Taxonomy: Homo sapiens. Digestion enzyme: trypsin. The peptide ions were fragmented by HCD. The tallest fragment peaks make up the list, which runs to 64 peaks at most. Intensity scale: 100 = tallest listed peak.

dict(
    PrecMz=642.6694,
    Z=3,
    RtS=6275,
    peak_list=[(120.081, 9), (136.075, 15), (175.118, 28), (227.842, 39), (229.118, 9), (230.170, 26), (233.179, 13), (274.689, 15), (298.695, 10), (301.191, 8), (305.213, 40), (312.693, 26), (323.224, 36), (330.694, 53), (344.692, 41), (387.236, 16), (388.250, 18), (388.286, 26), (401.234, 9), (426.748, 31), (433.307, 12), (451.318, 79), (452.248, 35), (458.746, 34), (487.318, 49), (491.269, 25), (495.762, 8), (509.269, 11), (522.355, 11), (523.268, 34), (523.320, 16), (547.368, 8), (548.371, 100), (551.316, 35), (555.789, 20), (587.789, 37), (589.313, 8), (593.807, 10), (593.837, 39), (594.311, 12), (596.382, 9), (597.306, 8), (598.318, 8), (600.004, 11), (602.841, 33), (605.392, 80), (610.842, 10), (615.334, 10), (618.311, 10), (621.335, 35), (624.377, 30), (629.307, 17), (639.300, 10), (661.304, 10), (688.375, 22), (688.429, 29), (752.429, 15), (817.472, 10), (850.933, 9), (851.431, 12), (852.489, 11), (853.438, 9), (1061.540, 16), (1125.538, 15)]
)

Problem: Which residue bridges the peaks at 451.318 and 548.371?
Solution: They sit 97.053 apart, and that matches proline (P) (residue mass 97.053).

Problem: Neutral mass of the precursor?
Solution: 1924.986 Da, found by subtracting 1.00728 from the m/z and multiplying the difference by 3.

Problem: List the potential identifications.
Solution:
- (+304.21)-M(+15.99)VHIDEEM(+15.99)GPK(+304.21) (0.99)

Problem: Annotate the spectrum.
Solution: 274.689 y2++, 305.213 tag ion, 344.692 b3++, 401.234 b4++, 433.307 y1-H2O, 451.318 y1, 452.248 b1, 458.746 b5++, 487.318 b2-CH4SO, 523.268 b6++, 523.320 a2, 548.371 y2, 551.316 b2, 587.789 b7++, 605.392 y3, 621.335 precursor-CH4SO+++, 624.377 b3-CH4SO, 661.304 b8++, 688.375 b3, 688.429 y4-CH4SO, 752.429 y4, 817.472 y5-CH4SO, 852.489 b5-CH4SO, 1061.540 y7-CH4SO, 1125.538 y7

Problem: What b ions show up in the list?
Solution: b1, b2, b3, b4, b5, b6, b7 and b8.

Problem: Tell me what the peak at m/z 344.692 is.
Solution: The peak at m/z 344.692 is the ion b3++, which here means the first 3 residues (MVH), charge 2+.